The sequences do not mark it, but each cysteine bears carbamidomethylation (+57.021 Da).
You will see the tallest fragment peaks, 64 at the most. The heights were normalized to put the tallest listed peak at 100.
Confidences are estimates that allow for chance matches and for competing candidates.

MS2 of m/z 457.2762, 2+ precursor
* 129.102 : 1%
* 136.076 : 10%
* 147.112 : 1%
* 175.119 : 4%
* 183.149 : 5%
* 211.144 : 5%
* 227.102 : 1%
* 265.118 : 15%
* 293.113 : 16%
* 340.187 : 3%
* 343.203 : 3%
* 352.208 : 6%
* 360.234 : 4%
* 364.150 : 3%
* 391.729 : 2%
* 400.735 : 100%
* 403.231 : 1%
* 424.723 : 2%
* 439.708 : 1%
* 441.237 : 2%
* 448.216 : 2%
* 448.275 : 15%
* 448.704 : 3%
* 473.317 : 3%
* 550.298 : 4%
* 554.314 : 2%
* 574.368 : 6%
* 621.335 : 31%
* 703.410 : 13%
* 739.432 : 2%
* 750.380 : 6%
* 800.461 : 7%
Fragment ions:
| m/z | ion |
|---|---|
| 175.119 | y1 +R |
| 360.234 | y3 +GK |
| 473.317 | y4 +L |
| 574.368 | y5 +T |
| 703.410 | y6 +E |
| 352.208 | y6++ |
| 800.461 | y7 +P |
| 400.735 | y7++ |
| 211.144 | b2 +LP |
| 340.187 | b3 +E |
| 441.237 | b4 +T |
| 554.314 | b5 +L |
| 739.432 | b7 +GK |
| 391.729 | y7-H2O++ |
| 183.149 | a2 |
| 448.275 | precursor-H2O++ |
| 227.102 | internal PE |
Proposed peptide: LPETLGKR (prob. 99%)
PTMs: none
Calculated monoisotopic mass: 912.5393 Da
Mass error: -1.6 ppm
Matched intensity: 65%
Backbone bonds with an ion: 6 of 7
Observed mass: 912.538 Da
Residues the ladder does not order: G6-K7

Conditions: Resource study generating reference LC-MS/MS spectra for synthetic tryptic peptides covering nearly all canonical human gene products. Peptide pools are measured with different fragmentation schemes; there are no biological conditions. Sample conditions: run type: standard. Peptide fragmentation: HCD. Origin: chemical peptide synthesis.